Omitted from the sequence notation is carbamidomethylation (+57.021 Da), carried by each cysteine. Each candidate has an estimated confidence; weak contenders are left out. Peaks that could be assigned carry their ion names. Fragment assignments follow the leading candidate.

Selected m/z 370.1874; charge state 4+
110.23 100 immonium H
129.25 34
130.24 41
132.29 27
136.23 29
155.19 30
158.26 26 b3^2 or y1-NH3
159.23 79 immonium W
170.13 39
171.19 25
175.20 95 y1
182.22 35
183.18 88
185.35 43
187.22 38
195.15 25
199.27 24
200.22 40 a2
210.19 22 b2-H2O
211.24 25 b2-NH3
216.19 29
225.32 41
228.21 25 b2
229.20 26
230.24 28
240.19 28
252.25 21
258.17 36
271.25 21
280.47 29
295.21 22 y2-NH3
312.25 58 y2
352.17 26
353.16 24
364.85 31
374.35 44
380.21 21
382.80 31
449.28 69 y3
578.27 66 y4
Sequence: QVSTNLAWEHHR
Conf.: 99%
Not ruled out: none
Modified residues: none; Chemical formula: C64H96N22O19; Theoretical neutral mass: 1476.7222 Da; Intensity explained: 41%; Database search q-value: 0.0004; Measured neutral mass: 1476.720 Da

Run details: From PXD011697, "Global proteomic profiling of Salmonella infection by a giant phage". Taxon: Salmonella phage SPN3US. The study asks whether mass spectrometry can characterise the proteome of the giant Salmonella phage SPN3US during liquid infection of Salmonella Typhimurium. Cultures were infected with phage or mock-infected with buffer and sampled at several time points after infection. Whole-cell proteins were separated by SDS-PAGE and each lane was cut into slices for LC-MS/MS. Proteolysis was carried out with trypsin. The instrument in this experiment was Orbitrap Fusion Lumos. Fragment masses are of low resolution, good to about 0.5 m/z.